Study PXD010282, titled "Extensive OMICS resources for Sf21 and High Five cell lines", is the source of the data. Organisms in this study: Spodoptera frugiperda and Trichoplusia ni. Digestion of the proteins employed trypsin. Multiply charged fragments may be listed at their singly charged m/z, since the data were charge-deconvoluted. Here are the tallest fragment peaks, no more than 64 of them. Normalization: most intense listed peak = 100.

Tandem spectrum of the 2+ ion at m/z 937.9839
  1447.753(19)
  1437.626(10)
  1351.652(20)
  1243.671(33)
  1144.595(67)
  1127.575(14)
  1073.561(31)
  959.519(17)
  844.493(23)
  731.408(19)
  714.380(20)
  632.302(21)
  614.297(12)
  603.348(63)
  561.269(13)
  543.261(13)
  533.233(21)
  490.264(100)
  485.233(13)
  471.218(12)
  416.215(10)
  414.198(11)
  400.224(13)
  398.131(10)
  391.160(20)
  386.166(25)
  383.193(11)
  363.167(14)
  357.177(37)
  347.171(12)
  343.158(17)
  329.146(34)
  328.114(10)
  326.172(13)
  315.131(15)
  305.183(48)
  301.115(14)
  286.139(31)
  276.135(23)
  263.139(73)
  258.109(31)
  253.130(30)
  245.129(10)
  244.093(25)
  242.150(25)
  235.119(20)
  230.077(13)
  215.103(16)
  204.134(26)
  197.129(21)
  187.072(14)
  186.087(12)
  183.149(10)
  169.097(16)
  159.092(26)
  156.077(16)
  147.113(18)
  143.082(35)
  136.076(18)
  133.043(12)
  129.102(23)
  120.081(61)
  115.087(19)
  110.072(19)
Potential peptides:
#1 AAVDAGFVANDLQIGQTGK | 0.99
Mods: none; Monoisotopic mass: 1873.9534 Da; Explained intensity: 63%; Residues the ladder does not order: G15-Q16
Marked peaks: y1 +K 147.113; y2 +G 204.134; y3 +T 305.183; y5 +GQ 490.264; y6 +I 603.348; y7 +Q 731.408; y8 +L 844.493; y9 +D 959.519; y10 +N 1073.561; y11 +A 1144.595; y12 +V 1243.671; y14 +GF 1447.753; b2 +AA 143.082; b3 +V 242.150; b4 +D 357.177; b6 +AG 485.233; b7 +F 632.302; y1-H2O 129.102; y4-NH3 416.215; y7-NH3 714.380; y11-NH3 1127.575; b7-H2O 614.297; a2 115.087; int(AN) 186.087; int(DA) 187.072; int(VD) 215.103; int(ND) 230.077; int(DAG) 244.093; int(AGF) 276.135; int(AVD) 286.139; int(AND) 301.115; int(DAGF) 391.160; int(ANDL) 414.198; int(NDLQ) 471.218; imm. F 120.081